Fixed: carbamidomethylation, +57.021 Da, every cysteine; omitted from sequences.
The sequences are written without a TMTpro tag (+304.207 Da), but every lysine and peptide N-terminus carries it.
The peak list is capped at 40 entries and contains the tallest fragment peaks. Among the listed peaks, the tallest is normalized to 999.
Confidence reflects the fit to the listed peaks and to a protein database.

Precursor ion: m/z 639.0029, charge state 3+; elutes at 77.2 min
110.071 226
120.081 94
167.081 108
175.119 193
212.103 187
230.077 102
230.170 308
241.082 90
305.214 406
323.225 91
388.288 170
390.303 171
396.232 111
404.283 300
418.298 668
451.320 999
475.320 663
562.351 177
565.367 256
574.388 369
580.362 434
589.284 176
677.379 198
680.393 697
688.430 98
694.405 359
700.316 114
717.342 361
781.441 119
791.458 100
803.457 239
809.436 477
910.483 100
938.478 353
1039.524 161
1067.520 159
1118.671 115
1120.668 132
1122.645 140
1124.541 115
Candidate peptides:
  LFDEEEGPNEK (prob. 0.99)
Mods: only the fixed ones | Theoretical neutral mass: 1913.9868 Da | Precursor mass error: +0.1 ppm | Backbone bonds with an ion: 10 of 10 | Measured neutral mass: 1913.987 Da
Annotation:
451.320	y1
580.362	y2
694.405	y3
791.458	y4
396.232	y4^2+
418.298	b1
565.367	b2
680.393	b3
809.436	b4
938.478	b5
1067.520	b6
1124.541	b7
562.351	y2-H2O
677.379	y3-NH3
390.303	a1
781.441	a4
910.483	a5
1039.524	a6
212.103	PN internal
120.081	immonium F
305.214	intact tag

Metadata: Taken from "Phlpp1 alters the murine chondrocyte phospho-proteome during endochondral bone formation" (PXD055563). The sample under study is from Mus musculus. Cleavage enzyme: trypsin. Measurements were performed with Orbitrap Fusion Lumos as the instrument.